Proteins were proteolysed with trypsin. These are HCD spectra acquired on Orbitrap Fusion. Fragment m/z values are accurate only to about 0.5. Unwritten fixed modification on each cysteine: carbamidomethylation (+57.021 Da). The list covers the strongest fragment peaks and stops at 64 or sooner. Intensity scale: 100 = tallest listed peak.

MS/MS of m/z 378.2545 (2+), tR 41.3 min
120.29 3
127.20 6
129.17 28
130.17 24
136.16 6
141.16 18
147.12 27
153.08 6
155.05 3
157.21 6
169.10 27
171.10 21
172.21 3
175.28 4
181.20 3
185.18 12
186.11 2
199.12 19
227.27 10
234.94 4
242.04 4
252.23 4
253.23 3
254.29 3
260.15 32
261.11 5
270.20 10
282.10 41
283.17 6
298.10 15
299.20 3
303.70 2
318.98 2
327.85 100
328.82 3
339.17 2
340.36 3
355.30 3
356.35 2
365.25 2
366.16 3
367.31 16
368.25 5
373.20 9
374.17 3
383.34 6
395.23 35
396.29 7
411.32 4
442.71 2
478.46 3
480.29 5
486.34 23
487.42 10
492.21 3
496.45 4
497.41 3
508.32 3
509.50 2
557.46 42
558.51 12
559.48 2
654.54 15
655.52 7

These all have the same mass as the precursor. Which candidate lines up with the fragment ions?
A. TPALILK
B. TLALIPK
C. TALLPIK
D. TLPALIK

A. The b and y ions that match come to 11 for A, 3 for B, 5 for C and 7 for D.

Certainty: 99%
Ion assignments: 147.12 y(1) | 260.15 y(2) | 373.20 y(3) | 486.34 y(4) | 557.46 y(5) | 654.54 y(6) | 327.85 y(6)++ | 199.12 b(2) | 270.20 b(3) | 383.34 b(4) | 496.45 b(5) | 129.17 y(1)-H2O | 181.20 b(2)-H2O | 252.23 b(3)-H2O | 365.25 b(4)-H2O | 171.10 a(2) | 374.17 y(3) isotope | 558.51 y(5) isotope | 655.52 y(6) isotope